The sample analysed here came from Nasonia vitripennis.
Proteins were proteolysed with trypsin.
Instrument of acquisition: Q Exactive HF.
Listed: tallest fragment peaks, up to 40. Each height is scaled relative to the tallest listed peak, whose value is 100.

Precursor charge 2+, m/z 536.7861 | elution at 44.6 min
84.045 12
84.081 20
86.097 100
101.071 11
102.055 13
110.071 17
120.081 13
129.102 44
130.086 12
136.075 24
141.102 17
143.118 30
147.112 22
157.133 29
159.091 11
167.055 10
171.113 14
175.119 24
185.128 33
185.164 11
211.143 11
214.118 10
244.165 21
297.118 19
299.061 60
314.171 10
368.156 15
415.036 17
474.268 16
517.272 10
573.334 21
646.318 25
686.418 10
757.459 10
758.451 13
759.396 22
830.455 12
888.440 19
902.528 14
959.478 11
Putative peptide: LAELEDNLR (confident, 99%)
Modifications: none
Molecular formula: C45H77N13O17
Calculated mass: 1071.5560 Da
Matched intensity: 38%
Protein: Laminin subunit gamma-1 (A0A7M7G9M7)
Location: 1048-1056
Organism: Nasonia vitripennis
Observed mass: 1071.558 Da
Peaks accounted for: 86.097 imm L/I, 185.128 b2, 157.133 a2, 646.318 y5, 175.119 y1, 759.396 y6, 888.440 y7, 102.055 imm E, 84.045 imm E-H2O, 959.478 y8, 314.171 b3, 517.272 y4